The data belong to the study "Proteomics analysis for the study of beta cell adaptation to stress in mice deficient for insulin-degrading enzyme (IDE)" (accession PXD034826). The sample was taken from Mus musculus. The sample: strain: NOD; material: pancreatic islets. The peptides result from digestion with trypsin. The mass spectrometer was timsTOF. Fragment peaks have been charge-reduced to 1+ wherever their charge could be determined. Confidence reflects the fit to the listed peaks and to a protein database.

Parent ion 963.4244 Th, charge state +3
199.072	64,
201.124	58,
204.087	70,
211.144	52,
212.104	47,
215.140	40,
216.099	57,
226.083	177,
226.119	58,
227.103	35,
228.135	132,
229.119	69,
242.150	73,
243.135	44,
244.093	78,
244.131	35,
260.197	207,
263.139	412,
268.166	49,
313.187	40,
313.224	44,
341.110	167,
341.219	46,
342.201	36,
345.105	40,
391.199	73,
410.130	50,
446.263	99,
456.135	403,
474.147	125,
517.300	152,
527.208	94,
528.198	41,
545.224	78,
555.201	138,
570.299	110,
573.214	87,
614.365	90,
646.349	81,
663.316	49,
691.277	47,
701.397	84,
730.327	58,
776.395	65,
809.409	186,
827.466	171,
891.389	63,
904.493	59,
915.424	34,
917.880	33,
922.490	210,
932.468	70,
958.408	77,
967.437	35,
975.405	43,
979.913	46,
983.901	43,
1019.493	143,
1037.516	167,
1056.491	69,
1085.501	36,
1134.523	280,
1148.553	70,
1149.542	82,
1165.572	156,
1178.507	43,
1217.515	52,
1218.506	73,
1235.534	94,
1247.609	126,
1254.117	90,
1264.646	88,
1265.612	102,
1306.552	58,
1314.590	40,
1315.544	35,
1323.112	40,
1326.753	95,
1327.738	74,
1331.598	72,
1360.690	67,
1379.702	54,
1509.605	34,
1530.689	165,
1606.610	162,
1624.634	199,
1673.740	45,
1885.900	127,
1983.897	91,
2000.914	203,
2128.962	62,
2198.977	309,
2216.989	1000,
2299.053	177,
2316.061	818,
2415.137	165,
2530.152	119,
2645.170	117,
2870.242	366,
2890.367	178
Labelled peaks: no assignments
Plausible peptides: unassigned
Measured neutral mass: 2887.251 Da